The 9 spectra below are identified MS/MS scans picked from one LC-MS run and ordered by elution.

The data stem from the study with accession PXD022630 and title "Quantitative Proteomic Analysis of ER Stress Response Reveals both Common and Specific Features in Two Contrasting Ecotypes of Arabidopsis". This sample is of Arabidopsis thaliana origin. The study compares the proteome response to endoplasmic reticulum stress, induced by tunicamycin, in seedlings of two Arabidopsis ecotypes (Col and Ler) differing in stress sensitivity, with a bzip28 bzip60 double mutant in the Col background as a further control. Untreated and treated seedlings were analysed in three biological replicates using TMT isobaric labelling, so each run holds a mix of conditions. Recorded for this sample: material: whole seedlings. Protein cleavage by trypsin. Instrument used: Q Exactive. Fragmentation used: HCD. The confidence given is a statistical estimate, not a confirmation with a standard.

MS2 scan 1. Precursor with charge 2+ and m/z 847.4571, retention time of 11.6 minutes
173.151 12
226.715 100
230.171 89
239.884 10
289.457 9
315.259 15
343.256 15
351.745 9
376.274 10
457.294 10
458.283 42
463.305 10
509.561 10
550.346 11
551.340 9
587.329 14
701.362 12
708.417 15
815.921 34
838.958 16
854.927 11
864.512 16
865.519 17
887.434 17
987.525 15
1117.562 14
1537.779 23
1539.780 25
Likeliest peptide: [TMT6plex]-IDENEGVSASSK[TMT6plex] [0.90]
PTMs: a TMT 6/10/11-plex tag on the N-terminus and a TMT 6/10/11-plex tag on K12
Error: +3.6 ppm
Matched peaks:
y1 +K[TMT6plex]: 376.274
y2 +S: 463.305
y3 +S: 550.346
y5 +SA: 708.417
y7 +GV: 864.512
b1 +[TMT6plex]-I: 343.256
b2 +D: 458.283
b3 +E: 587.329
b4 +N: 701.362
b6 +EG: 887.434
a1: 315.259
precursor-NH3²⁺: 838.958
intact tag: 230.171
y7 13C: 865.519

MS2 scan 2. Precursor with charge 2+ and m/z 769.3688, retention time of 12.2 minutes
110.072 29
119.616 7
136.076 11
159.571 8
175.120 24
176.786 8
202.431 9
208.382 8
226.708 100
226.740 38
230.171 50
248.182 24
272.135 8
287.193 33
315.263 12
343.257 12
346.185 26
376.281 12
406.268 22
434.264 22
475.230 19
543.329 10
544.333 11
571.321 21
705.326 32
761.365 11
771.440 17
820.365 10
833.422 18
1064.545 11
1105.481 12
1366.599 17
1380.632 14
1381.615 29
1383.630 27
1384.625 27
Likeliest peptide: [TMT6plex]-GFHFDTEEGNR [0.99]
PTMs: a TMT 6/10/11-plex tag on the N-terminus
Error: +4.6 ppm
Matched peaks:
y1 +R: 175.120
y3 +GN: 346.185
y4 +E: 475.230
y6 +TE: 705.326
b1 +[TMT6plex]-G: 287.193
b2 +F: 434.264
b3 +H: 571.321
b5 +FD: 833.422
y2-NH3: 272.135
a2: 406.268
a3: 543.329
immonium H: 110.072
intact tag: 230.171

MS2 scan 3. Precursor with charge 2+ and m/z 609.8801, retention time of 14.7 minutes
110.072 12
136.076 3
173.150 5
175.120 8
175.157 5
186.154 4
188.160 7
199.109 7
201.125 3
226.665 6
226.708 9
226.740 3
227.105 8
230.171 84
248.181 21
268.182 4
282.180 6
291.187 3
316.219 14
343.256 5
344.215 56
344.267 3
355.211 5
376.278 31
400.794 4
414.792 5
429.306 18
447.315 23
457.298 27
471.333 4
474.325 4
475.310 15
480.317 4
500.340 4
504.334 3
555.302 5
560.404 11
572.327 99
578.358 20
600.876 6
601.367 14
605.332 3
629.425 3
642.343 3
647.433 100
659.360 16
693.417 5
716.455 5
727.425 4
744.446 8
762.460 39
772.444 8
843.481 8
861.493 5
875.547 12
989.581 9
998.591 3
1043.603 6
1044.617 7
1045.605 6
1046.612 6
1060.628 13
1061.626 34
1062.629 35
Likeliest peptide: [TMT6plex]-NLDSIAK[TMT6plex] [0.95] or [TMT6plex]-NLDSLAK[TMT6plex] [0.05]
PTMs: a TMT 6/10/11-plex tag on the N-terminus and a TMT 6/10/11-plex tag on K7
Error: +5.8 ppm
Matched peaks for the first candidate:
y1 +K[TMT6plex]: 376.278
y2 +A: 447.315
y3 +I: 560.404
y4 +S: 647.433
y5 +D: 762.460
y6 +L: 875.547
b1 +[TMT6plex]-N: 344.215
b2 +L: 457.298
b3 +D: 572.327
b4 +S: 659.360
b5 +I: 772.444
b6 +A: 843.481
y4-H2O: 629.425
y5-H2O: 744.446
b3-NH3: 555.302
a1: 316.219
a2: 429.306
precursor-H2O²⁺: 600.876
precursor-NH3²⁺: 601.367
internal-SI: 201.125
intact tag: 230.171

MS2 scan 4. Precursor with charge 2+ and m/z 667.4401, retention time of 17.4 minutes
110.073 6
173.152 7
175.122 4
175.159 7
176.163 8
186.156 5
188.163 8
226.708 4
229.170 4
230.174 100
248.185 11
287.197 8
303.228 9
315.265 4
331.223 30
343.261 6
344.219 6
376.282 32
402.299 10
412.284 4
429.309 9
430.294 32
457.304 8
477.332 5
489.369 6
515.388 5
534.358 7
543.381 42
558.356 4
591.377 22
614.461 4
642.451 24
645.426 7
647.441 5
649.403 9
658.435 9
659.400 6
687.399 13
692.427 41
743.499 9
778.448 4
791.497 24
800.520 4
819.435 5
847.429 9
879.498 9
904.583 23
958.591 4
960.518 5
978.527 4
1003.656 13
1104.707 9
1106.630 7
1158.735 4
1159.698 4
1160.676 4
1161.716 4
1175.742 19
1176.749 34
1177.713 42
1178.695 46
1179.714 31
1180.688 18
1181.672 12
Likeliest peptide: [TMT6plex]-TVLVTGGTK[TMT6plex] [0.99]
PTMs: a TMT 6/10/11-plex tag on the N-terminus and a TMT 6/10/11-plex tag on K9
Error: +20.5 ppm
Organism: Arabidopsis thaliana
Matched peaks:
y1 +K[TMT6plex]: 376.282
y2 +T: 477.332
y3 +G: 534.358
y4 +G: 591.377
y5 +T: 692.427
y6 +V: 791.497
y7 +L: 904.583
y8 +V: 1003.656
b1 +[TMT6plex]-T: 331.223
b2 +V: 430.294
b3 +L: 543.381
b4 +V: 642.451
b5 +T: 743.499
b6 +G: 800.520
b8 +GT: 958.591
b2-H2O: 412.284
a1: 303.228
a2: 402.299
a3: 515.388
a4: 614.461
precursor-H2O²⁺: 658.435
intact tag: 230.174
Likely also present: [TMT6plex]-GGITEC[Carbamidomethyl]LK[TMT6plex] [z=2] - b2 344.219, b3 457.304, y2 489.369, b4 558.356, y3 649.403, b5 687.399, y4 778.448, b6 847.429, y5 879.498, b7 960.518

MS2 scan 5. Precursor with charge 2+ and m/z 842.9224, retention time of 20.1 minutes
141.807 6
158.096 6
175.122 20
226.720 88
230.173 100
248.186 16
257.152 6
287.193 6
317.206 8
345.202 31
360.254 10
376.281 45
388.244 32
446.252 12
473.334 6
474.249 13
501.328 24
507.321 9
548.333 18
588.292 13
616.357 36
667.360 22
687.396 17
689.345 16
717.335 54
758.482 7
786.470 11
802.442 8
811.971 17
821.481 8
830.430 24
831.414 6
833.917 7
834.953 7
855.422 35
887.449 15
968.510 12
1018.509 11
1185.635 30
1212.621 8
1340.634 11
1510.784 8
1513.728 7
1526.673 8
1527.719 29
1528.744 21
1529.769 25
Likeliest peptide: [TMT6plex]-DENEIGMC[Carbamidomethyl]MK[TMT6plex] [0.99]
PTMs: a TMT 6/10/11-plex tag on the N-terminus, carbamidomethylation on C8 and a TMT 6/10/11-plex tag on K10
Error: +15.8 ppm
Matched peaks:
y1 +K[TMT6plex]: 376.281
y2 +M: 507.321
y3 +C[Carbamidomethyl]: 667.360
y5 +GM: 855.422
y6 +I: 968.510
y9 +ENE: 1340.634
b1 +[TMT6plex]-D: 345.202
b2 +E: 474.249
b3 +N: 588.292
b4 +E: 717.335
b5 +I: 830.430
b6 +G: 887.449
b7 +M: 1018.509
a1: 317.206
a2: 446.252
a4: 689.345
precursor-H2O²⁺: 833.917
intact tag: 230.173

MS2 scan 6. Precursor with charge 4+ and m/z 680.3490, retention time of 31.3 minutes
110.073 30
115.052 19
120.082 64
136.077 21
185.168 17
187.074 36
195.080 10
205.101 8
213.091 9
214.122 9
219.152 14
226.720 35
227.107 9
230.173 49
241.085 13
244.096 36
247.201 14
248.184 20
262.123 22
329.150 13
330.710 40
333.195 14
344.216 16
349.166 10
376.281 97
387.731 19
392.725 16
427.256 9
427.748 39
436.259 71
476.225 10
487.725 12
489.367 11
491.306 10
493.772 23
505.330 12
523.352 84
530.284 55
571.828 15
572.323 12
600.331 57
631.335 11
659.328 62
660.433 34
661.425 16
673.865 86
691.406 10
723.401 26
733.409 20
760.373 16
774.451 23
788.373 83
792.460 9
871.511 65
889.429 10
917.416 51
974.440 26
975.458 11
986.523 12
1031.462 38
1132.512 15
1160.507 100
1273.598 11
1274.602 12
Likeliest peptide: [TMT6plex]-NADEEEGGELVFGGVDPNHFK[TMT6plex] [0.99]
PTMs: a TMT 6/10/11-plex tag on the N-terminus and a TMT 6/10/11-plex tag on K21
Error: +12.1 ppm
Matched peaks:
y1 +K[TMT6plex]: 376.281
y2 +F: 523.352
y3²⁺ +H: 330.710
y4 +N: 774.451
y4²⁺: 387.731
y5 +P: 871.511
y5²⁺: 436.259
y6²⁺ +D: 493.772
y9²⁺ +GGV: 600.331
y10²⁺ +F: 673.865
y11²⁺ +V: 723.401
b1 +[TMT6plex]-N: 344.216
b3 +AD: 530.284
b4 +E: 659.328
b5 +E: 788.373
b6 +E: 917.416
b7 +G: 974.440
b8 +G: 1031.462
b9 +E: 1160.507
b10 +L: 1273.598
y5-NH3²⁺: 427.748
a4: 631.335
a5: 760.373
a6: 889.429
a9: 1132.512
internal-GG: 115.052
internal-AD: 187.074
internal-FG: 205.101
internal-DP: 213.091
internal-GGV: 214.122
internal-EGG: 244.096
internal-FGG: 262.123
internal-GGVD: 329.150
internal-PNH: 349.166
immonium H: 110.073
immonium F: 120.082
intact tag: 230.173
b7 13C: 975.458
b10 13C: 1274.602

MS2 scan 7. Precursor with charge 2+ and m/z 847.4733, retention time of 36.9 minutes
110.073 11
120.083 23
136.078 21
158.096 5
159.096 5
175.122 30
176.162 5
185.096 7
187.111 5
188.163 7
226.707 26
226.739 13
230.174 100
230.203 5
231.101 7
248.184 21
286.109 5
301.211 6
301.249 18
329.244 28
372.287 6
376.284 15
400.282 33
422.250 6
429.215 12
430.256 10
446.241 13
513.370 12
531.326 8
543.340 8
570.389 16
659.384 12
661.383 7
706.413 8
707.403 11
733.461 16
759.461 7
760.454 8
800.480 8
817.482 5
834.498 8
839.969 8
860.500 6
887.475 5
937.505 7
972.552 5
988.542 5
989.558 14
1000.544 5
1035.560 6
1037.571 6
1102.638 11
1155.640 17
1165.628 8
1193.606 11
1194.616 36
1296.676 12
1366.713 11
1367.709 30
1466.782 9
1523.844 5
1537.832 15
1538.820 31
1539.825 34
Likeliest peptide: [TMT6plex]-VAMQVTELFPSSR [0.99]
PTMs: a TMT 6/10/11-plex tag on the N-terminus
Error: +14.7 ppm
Matched peaks:
y1 +R: 175.122
y4 +PSS: 446.241
y9: 1035.560
b1 +[TMT6plex]-V: 329.244
b2 +A: 400.282
b3 +M: 531.326
b4 +Q: 659.384
b7 +VTE: 988.542
y1-NH3: 158.096
y4-NH3: 429.215
a1: 301.249
a2: 372.287
immonium F: 120.083
intact tag: 230.174

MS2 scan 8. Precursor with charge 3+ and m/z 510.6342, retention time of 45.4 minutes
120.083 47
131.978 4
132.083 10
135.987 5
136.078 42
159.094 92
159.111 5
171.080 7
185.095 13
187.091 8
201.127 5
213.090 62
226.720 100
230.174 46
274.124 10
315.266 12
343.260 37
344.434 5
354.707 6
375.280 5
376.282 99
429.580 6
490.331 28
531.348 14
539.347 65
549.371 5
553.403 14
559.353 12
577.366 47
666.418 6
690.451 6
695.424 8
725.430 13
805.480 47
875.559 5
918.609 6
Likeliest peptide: [TMT6plex]-LFSIDWYK[TMT6plex] [0.99]
PTMs: a TMT 6/10/11-plex tag on the N-terminus and a TMT 6/10/11-plex tag on K8
Error: +7.3 ppm
Matched peaks:
y1 +K[TMT6plex]: 376.282
y2 +Y: 539.347
y3 +W: 725.430
b1 +[TMT6plex]-L: 343.260
b2 +F: 490.331
b3 +S: 577.366
b4 +I: 690.451
b5 +D: 805.480
y3-NH3²⁺: 354.707
b3-H2O: 559.353
a1: 315.266
a3: 549.371
internal-SI: 201.127
immonium F: 120.083
immonium Y: 136.078
immonium W: 159.094
intact tag: 230.174

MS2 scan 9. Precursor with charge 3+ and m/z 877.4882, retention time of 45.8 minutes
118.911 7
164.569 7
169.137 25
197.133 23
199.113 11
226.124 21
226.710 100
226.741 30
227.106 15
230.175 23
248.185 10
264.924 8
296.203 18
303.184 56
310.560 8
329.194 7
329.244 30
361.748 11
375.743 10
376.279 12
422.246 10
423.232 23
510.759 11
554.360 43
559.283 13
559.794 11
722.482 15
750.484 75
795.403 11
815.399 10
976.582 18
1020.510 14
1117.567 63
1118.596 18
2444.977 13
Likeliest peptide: [TMT6plex]-VPQPVPEPVVLEPPQMFVDQR [0.90]
PTMs: a TMT 6/10/11-plex tag on the N-terminus
Error: +10.9 ppm
Matched peaks:
y2 +QR: 303.184
y6: 795.403
y8 +PQ: 1020.510
y8²⁺: 510.759
y9 +P: 1117.567
y9²⁺: 559.283
b1 +[TMT6plex]-V: 329.244
b3 +PQ: 554.360
b5 +PV: 750.484
b7 +PE: 976.582
a5: 722.482
internal-PV-CO: 169.137
internal-PV: 197.133
internal-PE-CO: 199.113
internal-PQ: 226.124
internal-PE: 227.106
internal-PVV: 296.203
internal-PQPV: 422.246
internal-PVPE: 423.232
intact tag: 230.175
y9²⁺ 13C: 559.794